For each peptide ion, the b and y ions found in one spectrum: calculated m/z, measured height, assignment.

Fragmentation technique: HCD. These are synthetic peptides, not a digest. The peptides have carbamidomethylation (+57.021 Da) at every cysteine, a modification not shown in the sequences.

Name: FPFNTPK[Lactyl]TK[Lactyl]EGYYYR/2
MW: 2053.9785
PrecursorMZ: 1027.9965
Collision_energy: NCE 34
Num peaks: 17
175.119 26 y1
245.128 45 b2
338.182 7 y2
392.197 8 b3
501.246 5 y3
506.240 8 b4
607.287 6 b5
721.330 23 y5
724.856 19 y10^2+
850.373 12 y6
1050.489 13 y7
1151.537 24 y8
1351.653 9 y9
1448.706 100 y10
1549.753 12 y11
1663.796 17 y12
1810.865 8 y13

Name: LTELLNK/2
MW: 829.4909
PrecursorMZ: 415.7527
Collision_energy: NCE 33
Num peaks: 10
147.113 39 y1
215.139 41 b2
244.166 3 y4^2+
261.156 100 y2
344.182 70 b3
374.240 47 y3
457.266 8 b4
487.324 37 y4
616.366 33 y5
717.414 73 y6

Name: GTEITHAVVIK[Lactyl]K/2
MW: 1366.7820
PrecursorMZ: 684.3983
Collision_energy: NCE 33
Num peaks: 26
147.113 44 y1
159.076 16 b2
288.119 38 b3
320.158 3 b6^2+
347.229 100 y2
401.203 15 b4
433.777 29 y7^2+
460.313 31 y3
484.300 27 y8^2+
502.251 9 b5
540.842 11 y9^2+
559.381 29 y4
605.364 12 y10^2+
639.310 15 b6
655.888 4 y11^2+
658.450 30 y5
710.347 45 b7
729.487 43 y6
809.415 54 b8
866.546 53 y7
908.484 67 b9
967.594 58 y8
1021.568 50 b10
1080.678 14 y9
1209.720 5 y10
1221.684 16 b11

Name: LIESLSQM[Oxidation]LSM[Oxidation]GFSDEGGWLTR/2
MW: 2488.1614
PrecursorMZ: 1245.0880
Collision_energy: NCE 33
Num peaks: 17
175.119 51 y1
227.175 57 b2
276.167 36 y2
356.218 11 b3
389.251 30 y3
443.250 24 b4
632.352 12 y5
689.373 51 y6
818.416 62 y7
933.442 27 y8
1020.474 86 y9
1167.543 22 y10
1224.564 100 y11
1371.600 18 y12
1458.632 48 y13
1571.716 21 y14
1718.751 16 y15

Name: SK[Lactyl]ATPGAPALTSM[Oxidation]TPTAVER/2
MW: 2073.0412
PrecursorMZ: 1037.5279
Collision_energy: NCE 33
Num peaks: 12
175.119 100 y1
288.155 65 b2
359.193 69 b3
403.230 23 y3
460.240 23 b4
557.293 62 b5
672.367 24 y6
773.415 63 y7
807.911 42 y16^2+
1007.483 34 y9
1389.704 78 y13
1614.816 41 y16

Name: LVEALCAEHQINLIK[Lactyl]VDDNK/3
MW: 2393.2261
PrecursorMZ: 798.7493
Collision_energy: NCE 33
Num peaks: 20
147.113 17 y1
213.160 93 b2
261.156 61 y2
342.202 24 b3
376.183 29 y3
413.239 19 b4
452.243 5 y7^2+
491.210 61 y4
526.324 5 b5
590.278 62 y5
754.907 12 y12^2+
790.394 100 y6
819.428 4 y13^2+
854.947 7 y14^2+
903.478 39 y7
1016.562 13 y8
1130.605 32 y9
1243.689 24 y10
1371.748 13 y11
1508.807 18 y12

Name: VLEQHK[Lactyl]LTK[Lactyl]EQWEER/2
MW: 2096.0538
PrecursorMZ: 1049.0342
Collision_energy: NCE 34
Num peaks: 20
175.119 44 y1
213.160 21 b2
304.162 23 y2
342.202 10 b3
433.204 10 y3
470.261 6 b4
607.320 28 b5
619.283 11 y4
747.342 26 y5
807.436 36 b6
814.407 25 y11^2+
876.385 27 y6
920.520 17 b7
942.958 7 y13^2+
1021.568 10 b8
1076.501 22 y7
1177.548 68 y8
1290.632 100 y9
1490.749 66 y10
1627.807 27 y11